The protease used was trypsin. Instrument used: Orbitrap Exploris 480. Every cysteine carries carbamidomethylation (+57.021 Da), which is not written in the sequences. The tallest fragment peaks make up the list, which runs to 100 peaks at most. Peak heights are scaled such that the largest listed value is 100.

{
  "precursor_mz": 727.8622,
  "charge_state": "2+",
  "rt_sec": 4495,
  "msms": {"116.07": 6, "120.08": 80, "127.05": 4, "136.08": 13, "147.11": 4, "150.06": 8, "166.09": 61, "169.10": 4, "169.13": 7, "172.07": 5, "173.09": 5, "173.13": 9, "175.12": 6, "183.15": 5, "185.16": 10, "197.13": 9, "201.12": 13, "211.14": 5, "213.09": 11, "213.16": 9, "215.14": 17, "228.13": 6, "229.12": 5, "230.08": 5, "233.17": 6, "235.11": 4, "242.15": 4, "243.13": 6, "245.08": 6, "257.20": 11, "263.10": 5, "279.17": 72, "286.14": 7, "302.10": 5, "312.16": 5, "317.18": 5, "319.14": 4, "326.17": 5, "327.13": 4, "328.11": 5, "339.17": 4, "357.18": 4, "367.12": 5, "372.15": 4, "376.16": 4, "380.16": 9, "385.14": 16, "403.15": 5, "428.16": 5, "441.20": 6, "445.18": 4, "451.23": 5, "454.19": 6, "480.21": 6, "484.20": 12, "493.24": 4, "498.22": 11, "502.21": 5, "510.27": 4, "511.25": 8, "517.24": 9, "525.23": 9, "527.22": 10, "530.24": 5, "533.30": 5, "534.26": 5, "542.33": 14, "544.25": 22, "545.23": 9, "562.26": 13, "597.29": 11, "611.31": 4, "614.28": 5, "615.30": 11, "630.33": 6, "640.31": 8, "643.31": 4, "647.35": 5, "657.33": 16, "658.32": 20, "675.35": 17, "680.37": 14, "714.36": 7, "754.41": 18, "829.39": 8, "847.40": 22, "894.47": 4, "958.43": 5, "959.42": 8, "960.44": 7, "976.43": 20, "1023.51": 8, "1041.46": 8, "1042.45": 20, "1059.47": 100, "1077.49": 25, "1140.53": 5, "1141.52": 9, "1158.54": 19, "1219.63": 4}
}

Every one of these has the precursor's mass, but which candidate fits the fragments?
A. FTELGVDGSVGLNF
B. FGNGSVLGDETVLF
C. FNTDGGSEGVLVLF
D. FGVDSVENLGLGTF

Choice B, FGNGSVLGDETVLF.

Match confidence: 99%
Assignments: 120.08 is imm F | 166.09 is y1 | 172.07 is int. GN | 173.13 is int. TV-CO | 185.16 is int. VL-CO | 201.12 is int. TV | 213.16 is int. VL | 245.08 is int. DE | 279.17 is y2 | 286.14 is int. LGD | 302.10 is int. GDE | 319.14 is b3 | 376.16 is b4 | 403.15 is int. GDET | 445.18 is b5-H2O | 534.26 is a6 | 544.25 is b6-H2O | 545.23 is b6-NH3 | 562.26 is b6 | 647.35 is a7 | 657.33 is b7-H2O | 658.32 is b7-NH3 | 675.35 is b7 | 714.36 is b8-H2O | 829.39 is b9-H2O | 847.40 is b9 | 958.43 is b10-H2O | 959.42 is b10-NH3 | 976.43 is b10 | 1059.47 is b11-H2O | 1077.49 is b11 | 1158.54 is b12-H2O